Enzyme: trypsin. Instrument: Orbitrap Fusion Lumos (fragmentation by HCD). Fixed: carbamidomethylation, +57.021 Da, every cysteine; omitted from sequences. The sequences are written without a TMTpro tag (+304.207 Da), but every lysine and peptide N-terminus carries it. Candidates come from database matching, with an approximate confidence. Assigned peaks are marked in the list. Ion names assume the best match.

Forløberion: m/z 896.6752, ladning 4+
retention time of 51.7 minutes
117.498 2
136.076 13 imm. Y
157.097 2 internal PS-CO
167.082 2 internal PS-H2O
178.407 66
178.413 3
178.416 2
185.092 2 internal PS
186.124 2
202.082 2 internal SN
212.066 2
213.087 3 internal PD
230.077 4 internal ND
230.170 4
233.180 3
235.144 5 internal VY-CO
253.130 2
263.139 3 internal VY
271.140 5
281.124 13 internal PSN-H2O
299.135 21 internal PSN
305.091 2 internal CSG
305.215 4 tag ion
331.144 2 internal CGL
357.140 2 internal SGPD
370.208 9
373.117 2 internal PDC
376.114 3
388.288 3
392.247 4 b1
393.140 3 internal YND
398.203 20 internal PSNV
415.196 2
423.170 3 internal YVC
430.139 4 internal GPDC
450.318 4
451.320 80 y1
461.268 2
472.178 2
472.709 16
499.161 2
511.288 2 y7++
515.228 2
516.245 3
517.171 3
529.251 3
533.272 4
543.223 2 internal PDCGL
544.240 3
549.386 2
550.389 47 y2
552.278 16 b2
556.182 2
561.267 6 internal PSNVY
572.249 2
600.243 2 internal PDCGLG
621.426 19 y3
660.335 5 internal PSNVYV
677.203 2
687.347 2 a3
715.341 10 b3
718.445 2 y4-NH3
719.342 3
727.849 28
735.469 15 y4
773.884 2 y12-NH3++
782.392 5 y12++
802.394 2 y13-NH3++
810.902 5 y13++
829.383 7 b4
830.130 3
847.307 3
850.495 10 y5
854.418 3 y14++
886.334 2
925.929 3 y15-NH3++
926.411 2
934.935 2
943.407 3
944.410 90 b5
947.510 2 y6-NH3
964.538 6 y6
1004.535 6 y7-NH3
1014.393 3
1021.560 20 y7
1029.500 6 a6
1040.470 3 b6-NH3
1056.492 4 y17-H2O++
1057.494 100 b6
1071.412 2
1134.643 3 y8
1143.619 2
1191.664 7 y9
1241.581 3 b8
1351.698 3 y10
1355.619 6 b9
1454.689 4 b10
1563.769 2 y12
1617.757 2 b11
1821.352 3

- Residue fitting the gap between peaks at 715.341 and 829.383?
  They sit 114.042 apart, and that matches asparagine (N) (residue mass 114.043).

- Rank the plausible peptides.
  SCYNDLPSNVYVCSGPDCGLGNDNAVK
Chance of being right: 0.99
Alternatives: none close

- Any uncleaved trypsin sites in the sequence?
  Zero missed sites.

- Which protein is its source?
  Rab proteins geranylgeranyltransferase component A 1 (CHM, P24386), residues 563 to 589.

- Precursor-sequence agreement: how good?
  m/z calculated: 896.6741. Resulting error: +1.2 ppm.

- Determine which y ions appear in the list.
  y1, y2, y3, y4, y5, y6, y7, y8, y9, y10, y12, y13 and y14.